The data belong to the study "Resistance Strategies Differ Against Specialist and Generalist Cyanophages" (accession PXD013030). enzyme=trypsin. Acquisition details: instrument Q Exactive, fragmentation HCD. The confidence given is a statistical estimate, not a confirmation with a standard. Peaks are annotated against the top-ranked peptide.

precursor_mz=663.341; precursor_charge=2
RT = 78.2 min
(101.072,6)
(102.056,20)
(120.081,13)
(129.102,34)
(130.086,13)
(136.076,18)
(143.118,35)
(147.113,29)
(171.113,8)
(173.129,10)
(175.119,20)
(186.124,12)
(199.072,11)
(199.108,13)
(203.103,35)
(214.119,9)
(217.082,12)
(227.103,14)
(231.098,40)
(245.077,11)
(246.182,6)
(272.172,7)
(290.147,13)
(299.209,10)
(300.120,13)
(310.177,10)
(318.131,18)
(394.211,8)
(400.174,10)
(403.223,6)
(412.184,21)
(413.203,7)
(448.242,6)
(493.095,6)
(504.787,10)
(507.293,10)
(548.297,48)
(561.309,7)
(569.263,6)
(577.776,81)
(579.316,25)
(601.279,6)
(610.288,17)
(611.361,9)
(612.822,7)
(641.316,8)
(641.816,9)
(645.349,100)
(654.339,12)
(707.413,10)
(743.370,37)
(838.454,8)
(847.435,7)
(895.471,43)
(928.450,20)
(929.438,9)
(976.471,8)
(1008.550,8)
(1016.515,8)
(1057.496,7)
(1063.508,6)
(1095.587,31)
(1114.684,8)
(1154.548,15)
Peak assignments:
102.056 Imm-E
129.102 y1-H2O
130.086 y1-NH3
136.076 Imm-Y
147.113 y1
203.103 a2
231.098 b2
300.120 b3-H2O
310.177 y2
318.131 b3
413.203 b4-H2O
448.242 y8²⁺
504.787 y9²⁺
548.297 y10²⁺
561.309 y5-H2O
579.316 y5
612.822 y11²⁺
654.339 prec-H2O²⁺
707.413 y6
838.454 y7
895.471 y8
928.450 b9-NH3
1008.550 y9
1016.515 b10
1095.587 y10
Interpretation: TESLGMKPTAYK
Reliability: high, 99%
Modifications: none
Chemical formula: C58H96N14O19S
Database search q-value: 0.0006
Precursor neutral mass: 1324.667 Da
Cleavage: one end was not made by the enzyme